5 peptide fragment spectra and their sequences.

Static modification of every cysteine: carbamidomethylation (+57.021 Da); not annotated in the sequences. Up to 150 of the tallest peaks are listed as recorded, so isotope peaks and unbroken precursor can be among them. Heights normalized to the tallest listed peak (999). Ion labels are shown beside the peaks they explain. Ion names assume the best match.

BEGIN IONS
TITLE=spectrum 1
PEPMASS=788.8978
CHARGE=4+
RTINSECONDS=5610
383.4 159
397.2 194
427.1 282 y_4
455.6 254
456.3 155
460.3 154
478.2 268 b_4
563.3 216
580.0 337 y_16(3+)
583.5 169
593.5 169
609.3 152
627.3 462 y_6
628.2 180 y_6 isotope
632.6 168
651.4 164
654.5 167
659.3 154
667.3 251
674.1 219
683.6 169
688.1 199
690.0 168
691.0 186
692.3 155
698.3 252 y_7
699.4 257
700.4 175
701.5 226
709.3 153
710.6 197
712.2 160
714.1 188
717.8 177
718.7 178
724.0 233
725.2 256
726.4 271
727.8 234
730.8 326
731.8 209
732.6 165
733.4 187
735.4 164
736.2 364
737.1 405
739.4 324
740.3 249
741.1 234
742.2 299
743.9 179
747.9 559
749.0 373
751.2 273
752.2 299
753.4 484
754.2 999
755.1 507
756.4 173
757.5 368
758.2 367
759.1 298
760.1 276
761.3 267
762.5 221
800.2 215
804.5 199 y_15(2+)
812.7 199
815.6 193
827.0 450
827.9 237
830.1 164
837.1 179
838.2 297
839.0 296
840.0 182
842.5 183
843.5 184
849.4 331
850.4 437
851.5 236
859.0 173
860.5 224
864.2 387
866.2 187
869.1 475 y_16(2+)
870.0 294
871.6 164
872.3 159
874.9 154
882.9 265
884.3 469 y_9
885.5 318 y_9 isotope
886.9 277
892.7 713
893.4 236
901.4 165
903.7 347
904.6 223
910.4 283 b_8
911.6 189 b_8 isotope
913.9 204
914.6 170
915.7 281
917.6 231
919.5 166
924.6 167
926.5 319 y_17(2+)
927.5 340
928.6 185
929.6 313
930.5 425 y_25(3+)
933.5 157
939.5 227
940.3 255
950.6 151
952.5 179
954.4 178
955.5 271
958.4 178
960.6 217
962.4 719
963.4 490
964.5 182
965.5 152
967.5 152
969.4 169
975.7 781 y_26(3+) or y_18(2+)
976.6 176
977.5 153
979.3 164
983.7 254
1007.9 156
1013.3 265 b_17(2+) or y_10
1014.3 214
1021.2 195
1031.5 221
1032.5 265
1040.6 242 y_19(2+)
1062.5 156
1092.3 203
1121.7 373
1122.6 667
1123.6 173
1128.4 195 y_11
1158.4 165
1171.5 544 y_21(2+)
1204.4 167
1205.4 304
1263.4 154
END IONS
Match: LDK(+8)LPVHVYEVDEEVDK(+8)DEDAASLGSQK(+8) - confident, 99%
Matched intensity: 17%
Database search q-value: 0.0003
Order not fixed by the main ion series: L1-K3, P5-H7, E10-V11, E14-K17, D18-E19, D20-A21, S23-L24, G25-K28

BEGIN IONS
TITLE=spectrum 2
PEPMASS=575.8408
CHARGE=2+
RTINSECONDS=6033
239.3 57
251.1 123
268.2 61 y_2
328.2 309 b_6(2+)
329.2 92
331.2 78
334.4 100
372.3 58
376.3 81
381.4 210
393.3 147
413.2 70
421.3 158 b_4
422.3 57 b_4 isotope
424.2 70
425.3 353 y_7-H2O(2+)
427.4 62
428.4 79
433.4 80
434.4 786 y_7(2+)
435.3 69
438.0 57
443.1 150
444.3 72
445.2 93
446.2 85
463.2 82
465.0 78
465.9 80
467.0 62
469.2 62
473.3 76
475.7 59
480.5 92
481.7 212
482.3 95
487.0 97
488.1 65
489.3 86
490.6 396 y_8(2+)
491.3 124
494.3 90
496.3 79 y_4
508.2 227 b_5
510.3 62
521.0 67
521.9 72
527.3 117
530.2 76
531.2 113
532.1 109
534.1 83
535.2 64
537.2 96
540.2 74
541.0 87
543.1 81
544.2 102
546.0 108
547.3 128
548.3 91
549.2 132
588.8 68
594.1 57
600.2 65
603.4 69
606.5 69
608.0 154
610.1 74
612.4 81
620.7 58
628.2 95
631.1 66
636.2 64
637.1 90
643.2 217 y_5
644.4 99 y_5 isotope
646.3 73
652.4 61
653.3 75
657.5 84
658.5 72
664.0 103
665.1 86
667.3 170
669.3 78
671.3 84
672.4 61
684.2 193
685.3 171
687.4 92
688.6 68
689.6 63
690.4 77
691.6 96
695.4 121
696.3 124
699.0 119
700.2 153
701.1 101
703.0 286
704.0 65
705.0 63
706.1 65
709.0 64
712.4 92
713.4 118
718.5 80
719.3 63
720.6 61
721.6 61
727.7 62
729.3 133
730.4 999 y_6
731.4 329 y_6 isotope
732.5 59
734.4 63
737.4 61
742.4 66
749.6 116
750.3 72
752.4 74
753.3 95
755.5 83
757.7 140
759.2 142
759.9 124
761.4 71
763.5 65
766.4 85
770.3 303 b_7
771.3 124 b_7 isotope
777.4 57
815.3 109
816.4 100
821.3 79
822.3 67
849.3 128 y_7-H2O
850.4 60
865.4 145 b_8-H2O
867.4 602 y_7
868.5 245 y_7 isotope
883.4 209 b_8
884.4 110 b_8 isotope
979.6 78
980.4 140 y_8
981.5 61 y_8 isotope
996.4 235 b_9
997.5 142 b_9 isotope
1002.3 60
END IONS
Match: GLLHSFDLLK(+8) - confident, 99%
Matched intensity: 37%
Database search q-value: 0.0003
Order not fixed by the main ion series: G1-L2

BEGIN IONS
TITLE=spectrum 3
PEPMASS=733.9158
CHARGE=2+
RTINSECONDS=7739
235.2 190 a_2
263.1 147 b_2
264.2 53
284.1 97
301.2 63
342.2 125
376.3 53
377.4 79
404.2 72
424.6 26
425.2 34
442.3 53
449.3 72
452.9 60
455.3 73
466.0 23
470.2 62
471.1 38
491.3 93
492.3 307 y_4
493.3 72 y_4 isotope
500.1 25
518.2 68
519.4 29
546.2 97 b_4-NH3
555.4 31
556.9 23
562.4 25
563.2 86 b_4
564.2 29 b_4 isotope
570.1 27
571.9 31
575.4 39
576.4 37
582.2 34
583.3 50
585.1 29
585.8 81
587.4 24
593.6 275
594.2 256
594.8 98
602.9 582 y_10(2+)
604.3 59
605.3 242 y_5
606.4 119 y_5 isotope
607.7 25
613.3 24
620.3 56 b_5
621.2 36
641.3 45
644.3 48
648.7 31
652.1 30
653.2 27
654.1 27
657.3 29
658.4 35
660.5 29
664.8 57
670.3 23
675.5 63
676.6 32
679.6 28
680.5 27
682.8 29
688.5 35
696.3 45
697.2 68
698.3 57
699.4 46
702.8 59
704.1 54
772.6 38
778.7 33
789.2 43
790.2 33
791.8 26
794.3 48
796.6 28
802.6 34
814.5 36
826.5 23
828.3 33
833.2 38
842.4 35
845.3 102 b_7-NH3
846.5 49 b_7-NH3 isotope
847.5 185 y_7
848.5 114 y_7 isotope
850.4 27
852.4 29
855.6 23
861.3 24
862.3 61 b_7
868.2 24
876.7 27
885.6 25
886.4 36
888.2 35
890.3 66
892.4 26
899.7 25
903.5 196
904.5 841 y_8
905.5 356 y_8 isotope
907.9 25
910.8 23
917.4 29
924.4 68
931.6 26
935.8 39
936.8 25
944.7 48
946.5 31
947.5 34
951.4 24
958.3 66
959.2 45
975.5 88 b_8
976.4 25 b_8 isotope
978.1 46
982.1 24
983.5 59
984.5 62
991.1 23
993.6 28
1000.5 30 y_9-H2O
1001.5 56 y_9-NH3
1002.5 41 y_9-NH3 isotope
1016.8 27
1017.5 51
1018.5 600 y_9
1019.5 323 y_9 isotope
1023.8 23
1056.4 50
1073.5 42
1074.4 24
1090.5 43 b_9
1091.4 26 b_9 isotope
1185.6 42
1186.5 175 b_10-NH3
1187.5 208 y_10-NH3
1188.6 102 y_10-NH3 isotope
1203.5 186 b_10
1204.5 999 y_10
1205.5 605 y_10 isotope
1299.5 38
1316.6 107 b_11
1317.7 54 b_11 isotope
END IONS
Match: YVWNGELLDIIK(+4) - confident, 99%
Matched intensity: 58%
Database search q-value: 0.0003
Order not fixed by the main ion series: Y1-V2, E6-L7

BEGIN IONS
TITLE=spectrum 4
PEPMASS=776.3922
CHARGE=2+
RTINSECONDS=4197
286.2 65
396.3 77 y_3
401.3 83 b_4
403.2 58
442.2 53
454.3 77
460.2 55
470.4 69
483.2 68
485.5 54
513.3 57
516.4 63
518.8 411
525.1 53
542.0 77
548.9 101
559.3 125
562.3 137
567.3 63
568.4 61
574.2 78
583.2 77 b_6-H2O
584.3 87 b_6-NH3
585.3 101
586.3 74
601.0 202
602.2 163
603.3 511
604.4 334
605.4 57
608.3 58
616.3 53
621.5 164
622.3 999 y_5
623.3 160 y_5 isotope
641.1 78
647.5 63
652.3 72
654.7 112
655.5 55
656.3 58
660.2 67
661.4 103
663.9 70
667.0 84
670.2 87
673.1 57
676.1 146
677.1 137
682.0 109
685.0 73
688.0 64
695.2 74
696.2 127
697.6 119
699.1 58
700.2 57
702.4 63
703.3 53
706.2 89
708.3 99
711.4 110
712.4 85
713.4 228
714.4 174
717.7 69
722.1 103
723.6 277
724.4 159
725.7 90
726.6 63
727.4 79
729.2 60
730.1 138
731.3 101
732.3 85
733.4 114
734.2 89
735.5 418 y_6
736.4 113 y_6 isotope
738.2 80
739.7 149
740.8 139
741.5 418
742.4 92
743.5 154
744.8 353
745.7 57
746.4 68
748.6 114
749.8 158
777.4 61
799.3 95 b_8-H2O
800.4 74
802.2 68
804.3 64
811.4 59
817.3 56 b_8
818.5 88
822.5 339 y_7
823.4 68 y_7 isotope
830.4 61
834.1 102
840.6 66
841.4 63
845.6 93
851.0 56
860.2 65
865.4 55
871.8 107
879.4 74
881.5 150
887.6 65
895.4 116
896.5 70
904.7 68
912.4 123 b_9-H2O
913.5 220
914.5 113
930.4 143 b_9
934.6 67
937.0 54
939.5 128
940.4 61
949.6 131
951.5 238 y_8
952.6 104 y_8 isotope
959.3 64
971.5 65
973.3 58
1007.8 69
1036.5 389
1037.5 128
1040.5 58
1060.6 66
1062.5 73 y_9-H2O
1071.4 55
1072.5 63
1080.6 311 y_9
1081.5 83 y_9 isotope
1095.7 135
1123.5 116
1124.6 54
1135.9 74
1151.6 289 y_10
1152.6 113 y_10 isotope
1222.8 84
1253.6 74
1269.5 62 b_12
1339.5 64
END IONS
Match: NTNAAEESLPEIQK(+8) - confident, 99%
Matched intensity: 23%
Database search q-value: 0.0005
Order not fixed by the main ion series: N1-A4, P10-E11, Q13-K14

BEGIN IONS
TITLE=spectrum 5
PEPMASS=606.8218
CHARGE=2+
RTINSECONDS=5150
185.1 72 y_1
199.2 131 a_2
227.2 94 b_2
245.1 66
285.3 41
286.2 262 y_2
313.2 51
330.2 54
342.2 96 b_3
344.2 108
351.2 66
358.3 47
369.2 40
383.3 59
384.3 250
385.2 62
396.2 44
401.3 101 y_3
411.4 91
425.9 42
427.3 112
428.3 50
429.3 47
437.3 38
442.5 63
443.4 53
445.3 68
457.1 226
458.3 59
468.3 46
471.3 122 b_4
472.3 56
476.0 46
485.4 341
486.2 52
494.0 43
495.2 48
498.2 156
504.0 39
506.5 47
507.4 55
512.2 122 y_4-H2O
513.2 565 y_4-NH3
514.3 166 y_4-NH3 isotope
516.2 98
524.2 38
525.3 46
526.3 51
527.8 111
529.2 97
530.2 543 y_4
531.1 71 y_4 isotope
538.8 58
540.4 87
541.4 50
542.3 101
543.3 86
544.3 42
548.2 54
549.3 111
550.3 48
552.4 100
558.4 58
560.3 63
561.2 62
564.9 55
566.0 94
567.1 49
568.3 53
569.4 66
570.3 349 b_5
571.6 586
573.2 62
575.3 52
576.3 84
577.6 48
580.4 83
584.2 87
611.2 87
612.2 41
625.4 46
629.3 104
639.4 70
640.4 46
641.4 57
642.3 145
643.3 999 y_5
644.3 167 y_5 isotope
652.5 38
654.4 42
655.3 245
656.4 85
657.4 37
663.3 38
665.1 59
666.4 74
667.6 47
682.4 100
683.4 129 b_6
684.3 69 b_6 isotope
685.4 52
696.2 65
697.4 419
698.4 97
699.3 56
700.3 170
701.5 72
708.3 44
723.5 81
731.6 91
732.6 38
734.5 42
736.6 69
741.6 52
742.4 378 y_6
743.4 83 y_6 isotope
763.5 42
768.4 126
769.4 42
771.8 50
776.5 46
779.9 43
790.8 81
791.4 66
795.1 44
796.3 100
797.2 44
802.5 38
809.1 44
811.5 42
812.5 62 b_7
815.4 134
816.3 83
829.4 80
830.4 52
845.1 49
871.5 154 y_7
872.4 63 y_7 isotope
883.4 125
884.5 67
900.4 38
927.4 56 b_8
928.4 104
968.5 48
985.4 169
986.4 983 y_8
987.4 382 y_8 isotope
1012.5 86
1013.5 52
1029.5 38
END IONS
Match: LIDEVIEDTR(+10) - confident, 99%
Matched intensity: 38%
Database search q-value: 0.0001
Order not fixed by the main ion series: none

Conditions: The analysed material came from Homo sapiens. Conditions of this sample: strain: RPE-1; material: cell lysate; extract: GFP nanotrap immunoprecipitation; silac channels: GFP (light), GFP-SNX3 (medium), GFP-SNX12 (heavy). Peptides were produced with trypsin as the protease. Instrument: LTQ Orbitrap Velos, CID. Fragments were measured at unit resolution, so match them within 0.5 m/z.